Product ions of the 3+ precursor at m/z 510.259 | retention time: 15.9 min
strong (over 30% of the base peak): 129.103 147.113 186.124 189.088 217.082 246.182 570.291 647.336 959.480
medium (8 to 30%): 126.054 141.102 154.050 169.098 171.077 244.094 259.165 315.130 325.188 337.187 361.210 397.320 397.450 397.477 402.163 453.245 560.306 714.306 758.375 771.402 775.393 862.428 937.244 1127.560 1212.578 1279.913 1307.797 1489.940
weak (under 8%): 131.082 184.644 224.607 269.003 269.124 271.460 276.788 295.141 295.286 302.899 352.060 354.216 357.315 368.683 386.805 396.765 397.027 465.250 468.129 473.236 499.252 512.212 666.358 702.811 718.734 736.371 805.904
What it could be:
1) SEGKPAPSQSAQDVK [99%]
Bonds covered: 11 of 14
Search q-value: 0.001
Neutral mass: 1527.755 Da
Cleavage: one end was not made by the enzyme
Peaks accounted for: 129.10 y1-H2O; 141.10 int(PA-CO); 147.11 y1; 169.10 int(PA); 186.12 int(GK); 189.09 a2; 217.08 b2; 244.09 int(QD); 246.18 y2; 315.13 int(AQD); 354.22 int(GKPA); 361.21 y3; 368.68 b8-H2O(2+); 402.16 int(SAQD); 499.25 b5; 560.31 y5; 570.29 b6; 647.34 y6; 758.38 y7-NH3; 775.39 y7; 862.43 y8; 959.48 y9; 1127.56 y11

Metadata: The sample: organism: Treponema phagedenis; material: cell pellet. The digest was prepared with trypsin. Source instrument: Q Exactive.